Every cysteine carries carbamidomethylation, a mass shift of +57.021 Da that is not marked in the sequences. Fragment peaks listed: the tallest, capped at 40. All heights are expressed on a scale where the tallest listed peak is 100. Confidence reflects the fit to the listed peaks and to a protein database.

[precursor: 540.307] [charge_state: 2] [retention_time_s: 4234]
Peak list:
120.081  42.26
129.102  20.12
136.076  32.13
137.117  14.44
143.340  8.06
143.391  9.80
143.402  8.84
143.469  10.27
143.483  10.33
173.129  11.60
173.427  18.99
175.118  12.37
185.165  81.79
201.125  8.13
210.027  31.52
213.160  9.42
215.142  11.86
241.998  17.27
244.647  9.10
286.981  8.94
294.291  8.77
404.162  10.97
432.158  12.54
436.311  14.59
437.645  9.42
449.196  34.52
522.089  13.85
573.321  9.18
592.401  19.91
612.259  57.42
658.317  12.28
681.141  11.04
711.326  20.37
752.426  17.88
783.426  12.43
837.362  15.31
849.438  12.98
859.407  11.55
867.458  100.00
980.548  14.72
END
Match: VIDCGVLATK[Label:2H(4)]
ID confidence: 99%
Molecular formula: C46H78[2H]4N12O15S | Monoisotopic mass: 1078.5994 Da | Share of listed intensity explained: 36% | Cleavages seen: 5 of 9 | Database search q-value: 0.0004 | Protein match: NK-tumor recognition protein (NKTR, P30414) | Position in protein: 170-179 | Protein's organism: Homo sapiens | Order not fixed by the main ion series: G5-V6, L7-K10
Annotation:
185.17 a2
213.16 b2
432.16 internal-DCGV
436.31 y4
592.40 y6
752.43 y7
849.44 y8-H2O
867.46 y8
980.55 y9

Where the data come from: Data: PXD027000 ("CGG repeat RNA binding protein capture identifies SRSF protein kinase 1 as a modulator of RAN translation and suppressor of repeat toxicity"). Biological source: Homo sapiens. Sample details: strain: HEK293T; material: cells; extract: FLAG pull-down of PP7-tagged RNA. Digestion protease: trypsin. Tandem mass spectra were obtained on Orbitrap Fusion by means of HCD fragmentation.